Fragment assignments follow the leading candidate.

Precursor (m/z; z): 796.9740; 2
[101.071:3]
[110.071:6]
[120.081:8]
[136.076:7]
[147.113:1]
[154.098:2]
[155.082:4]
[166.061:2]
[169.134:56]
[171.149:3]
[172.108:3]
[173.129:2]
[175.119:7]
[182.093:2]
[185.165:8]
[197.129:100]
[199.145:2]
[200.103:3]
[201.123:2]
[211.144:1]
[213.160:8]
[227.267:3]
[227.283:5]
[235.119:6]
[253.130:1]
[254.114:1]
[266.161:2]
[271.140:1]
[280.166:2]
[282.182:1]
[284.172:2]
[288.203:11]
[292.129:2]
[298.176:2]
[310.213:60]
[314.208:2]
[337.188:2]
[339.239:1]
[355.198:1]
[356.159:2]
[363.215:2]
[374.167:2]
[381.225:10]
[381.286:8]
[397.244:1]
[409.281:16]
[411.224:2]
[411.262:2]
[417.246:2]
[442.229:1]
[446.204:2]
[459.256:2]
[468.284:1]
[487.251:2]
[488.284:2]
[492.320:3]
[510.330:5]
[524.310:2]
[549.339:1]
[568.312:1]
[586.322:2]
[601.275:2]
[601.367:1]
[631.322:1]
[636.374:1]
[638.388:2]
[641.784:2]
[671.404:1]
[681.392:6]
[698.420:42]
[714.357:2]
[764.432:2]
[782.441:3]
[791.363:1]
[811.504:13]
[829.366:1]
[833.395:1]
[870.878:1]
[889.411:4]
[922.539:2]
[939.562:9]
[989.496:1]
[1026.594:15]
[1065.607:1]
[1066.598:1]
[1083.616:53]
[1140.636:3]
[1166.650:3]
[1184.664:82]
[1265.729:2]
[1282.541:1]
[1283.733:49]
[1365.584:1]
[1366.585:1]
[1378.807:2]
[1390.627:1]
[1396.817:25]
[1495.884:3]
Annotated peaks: b2 (197.129), y11 (1184.664), b3 (310.213), a2 (169.134), y10 (1083.616), y12 (1283.733), y6 (698.420), y13 (1396.817), b4 (409.281), y9 (1026.594), y7 (811.504), y2 (288.203), y8 (939.562), a4 (381.286), int. VI (213.160), int. VI-CO (185.165), y1 (175.119), y6-NH3 (681.392), b5 (510.330), y11-H2O (1166.650), imm Q (101.071), b8 (782.441), b5-H2O (492.320), y14 (1495.884), int. TGSQ (374.167), int. VT-CO (173.129), y3 (417.246), int. IVT (314.208), y13-H2O (1378.807), y12-H2O (1265.729), int. VT (201.123), y4 (488.284), int. PLAE (411.224), y8-NH3 (922.539), b8-H2O (764.432), int. PLAEL (524.310), b6-H2O (549.339), y10-NH3 (1066.598), int. PLA (282.182), int. IP (211.144), y10-H2O (1065.607), b7-H2O (636.374), y5 (601.367)
Sequence: PVIVTGSQIPLAELR
Match confidence: 99%
Modifications: none
Calculated mass: 1591.9297 Da
Precursor error: +2.3 ppm
Matched intensity: 83%
Cleavages seen: 14 of 14
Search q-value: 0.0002
Neutral mass: 1591.933 Da
Residues whose order the peaks leave open: none

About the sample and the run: The peptides result from digestion with trypsin. Fragmentation method: HCD.